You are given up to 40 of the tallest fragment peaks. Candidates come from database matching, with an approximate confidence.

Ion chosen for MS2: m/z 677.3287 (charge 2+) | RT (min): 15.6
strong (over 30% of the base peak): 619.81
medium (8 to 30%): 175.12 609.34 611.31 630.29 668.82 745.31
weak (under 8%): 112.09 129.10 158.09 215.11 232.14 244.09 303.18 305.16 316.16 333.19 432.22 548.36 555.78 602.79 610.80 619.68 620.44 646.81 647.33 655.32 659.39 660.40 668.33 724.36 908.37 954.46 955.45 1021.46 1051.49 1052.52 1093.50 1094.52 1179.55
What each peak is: 619.81 [y10++], 609.34 [y5], 745.31 [b6], 175.12 [y1], 630.29 [b5], 611.31 [y10-NH3++], 610.80 [y10-H2O++], 954.46 [y8], 724.36 [y6], 1021.46 [b8], 668.33 [parent-H2O++], 908.37 [b7], 555.78 [y9++], 215.11 [y2-NH3], 316.16 [y3-NH3], 1179.55 [b10], 333.19 [y3], 158.09 [y1-NH3], 112.09 [immonium R-NH3], 232.14 [y2], 244.09 [b2]
Sequence: DQRTEDYITGR
Assignment confidence: firm, 99%
Calculated monoisotopic mass: 1352.6321 Da; Share of listed intensity explained: 76%; Bonds covered: 9 of 10; Measured neutral mass: 1352.643 Da; Order taken from the database: T4-E5

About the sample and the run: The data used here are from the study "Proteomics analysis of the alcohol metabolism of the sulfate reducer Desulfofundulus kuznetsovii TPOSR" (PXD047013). The specimen is from Desulfofundulus sp. TPOSR. Enzyme: trypsin. Peptides were fragmented with HCD and the spectra were recorded on Orbitrap Exploris 480.